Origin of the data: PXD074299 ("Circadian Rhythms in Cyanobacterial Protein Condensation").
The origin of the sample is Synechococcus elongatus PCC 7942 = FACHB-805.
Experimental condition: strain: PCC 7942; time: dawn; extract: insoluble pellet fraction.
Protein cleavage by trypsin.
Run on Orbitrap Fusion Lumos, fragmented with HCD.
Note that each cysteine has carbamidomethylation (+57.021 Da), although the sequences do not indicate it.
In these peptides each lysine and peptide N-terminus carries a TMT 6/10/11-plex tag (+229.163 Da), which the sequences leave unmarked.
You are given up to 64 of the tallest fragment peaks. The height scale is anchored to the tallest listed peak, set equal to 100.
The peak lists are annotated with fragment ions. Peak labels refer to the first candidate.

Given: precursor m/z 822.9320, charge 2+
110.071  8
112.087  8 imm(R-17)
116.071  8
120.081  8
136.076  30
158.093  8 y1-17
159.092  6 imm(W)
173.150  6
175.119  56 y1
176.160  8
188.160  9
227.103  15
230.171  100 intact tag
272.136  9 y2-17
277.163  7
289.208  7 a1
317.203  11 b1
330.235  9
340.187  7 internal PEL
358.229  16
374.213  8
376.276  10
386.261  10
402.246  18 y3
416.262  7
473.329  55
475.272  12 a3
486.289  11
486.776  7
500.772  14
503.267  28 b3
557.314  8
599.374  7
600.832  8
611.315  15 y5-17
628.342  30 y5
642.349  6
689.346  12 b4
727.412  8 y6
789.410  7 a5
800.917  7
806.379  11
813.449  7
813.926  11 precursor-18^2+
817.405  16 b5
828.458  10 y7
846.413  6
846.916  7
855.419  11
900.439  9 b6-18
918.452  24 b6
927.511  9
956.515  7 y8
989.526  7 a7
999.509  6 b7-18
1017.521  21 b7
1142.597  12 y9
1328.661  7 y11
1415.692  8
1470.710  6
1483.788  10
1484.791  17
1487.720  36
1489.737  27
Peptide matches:
* SGEWQTVPELNR | 99%
Modifications: only the fixed ones | Formula: C69[13C]4H114N19[15N]O23 | Theoretical neutral mass: 1643.8470 Da | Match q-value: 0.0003 | Residues whose order the peaks leave open: G2-E3, P8-E9, L10-N11